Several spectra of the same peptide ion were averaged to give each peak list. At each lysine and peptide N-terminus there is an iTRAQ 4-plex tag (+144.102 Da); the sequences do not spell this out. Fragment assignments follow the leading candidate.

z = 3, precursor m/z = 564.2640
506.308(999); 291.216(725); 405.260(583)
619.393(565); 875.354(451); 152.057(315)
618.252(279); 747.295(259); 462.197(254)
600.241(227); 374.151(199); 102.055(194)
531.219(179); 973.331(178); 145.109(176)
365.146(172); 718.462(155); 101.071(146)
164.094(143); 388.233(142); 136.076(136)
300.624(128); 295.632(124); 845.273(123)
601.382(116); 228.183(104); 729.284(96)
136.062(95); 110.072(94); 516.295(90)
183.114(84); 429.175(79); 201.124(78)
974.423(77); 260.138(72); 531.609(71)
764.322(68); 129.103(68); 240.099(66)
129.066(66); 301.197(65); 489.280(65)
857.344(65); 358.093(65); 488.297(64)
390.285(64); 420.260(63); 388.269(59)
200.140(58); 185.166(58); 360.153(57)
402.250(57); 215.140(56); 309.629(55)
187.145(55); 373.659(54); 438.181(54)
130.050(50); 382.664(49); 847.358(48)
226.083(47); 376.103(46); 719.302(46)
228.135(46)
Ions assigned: 291.216: y1 +K | 405.260: y2 +N | 506.308: y3 +T | 619.393: y4 +L | 718.462: y5 +V | 260.138: b1 +D | 462.197: b3 +SD | 845.273: b6 +S(+79.97)SE | 973.331: b7 +Q | 388.233: y2-NH3 | 488.297: y3-H2O | 489.280: y3-NH3 | 601.382: y4-H2O | 301.197: y4-H2O++ | 531.219: b4-H3PO4 | 618.252: b5-H3PO4 | 747.295: b6-H3PO4 | 875.354: b7-H3PO4 | 974.423: b8-H3PO4 | 531.609: prec-H3PO4+++ | 187.145: int. LT-CO | 200.140: int. QV-CO | 215.140: int. LT | 228.135: int. QV | 101.071: Q immonium | 102.055: E immonium | 145.109: whole tag
Suggested sequence: DSDS(+79.97)SEQVLTNK
Reliability: moderate, 70%
Alternative assignments: DSDSS(+79.97)EQVLTNK [very low, 25%]
The doubt is over which residue is modified.

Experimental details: Origin (species): Plasmodium falciparum. Fragmentation type: HCD.